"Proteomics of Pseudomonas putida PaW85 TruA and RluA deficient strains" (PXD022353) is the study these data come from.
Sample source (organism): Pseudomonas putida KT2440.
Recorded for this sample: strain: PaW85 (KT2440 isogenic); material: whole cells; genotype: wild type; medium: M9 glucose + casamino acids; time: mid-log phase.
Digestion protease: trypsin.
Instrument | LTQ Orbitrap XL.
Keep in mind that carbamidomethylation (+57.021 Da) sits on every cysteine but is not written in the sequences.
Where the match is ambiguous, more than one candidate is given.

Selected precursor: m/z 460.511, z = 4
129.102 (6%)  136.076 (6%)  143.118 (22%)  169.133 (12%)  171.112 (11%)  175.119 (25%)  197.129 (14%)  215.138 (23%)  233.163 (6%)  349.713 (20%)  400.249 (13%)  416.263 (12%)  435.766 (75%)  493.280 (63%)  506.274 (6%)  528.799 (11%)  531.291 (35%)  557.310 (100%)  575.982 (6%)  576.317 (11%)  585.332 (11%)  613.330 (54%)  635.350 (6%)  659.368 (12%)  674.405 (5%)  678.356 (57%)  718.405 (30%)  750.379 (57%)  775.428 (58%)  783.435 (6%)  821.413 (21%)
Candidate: LVRDELGADAAIIGNRR [99%]
Modifications: none | Chemical formula: C77H135N27O25 | Share of listed intensity explained: 52% | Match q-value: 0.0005 | Precursor neutral mass: 1838.015 Da | Stretches of unproven order: V2-E5, A11-R16
Annotation: 557.310 -> y11 2+; 435.766 -> y8 2+; 493.280 -> y9 2+; 613.330 -> b5; 175.119 -> y1; 143.118 -> LG-CO internal; 400.249 -> y7 2+; 528.799 -> y10 2+; 171.112 -> LG internal; 585.332 -> a5; 576.317 -> y16 3+ M+1; 575.982 -> y16 3+; 783.435 -> b7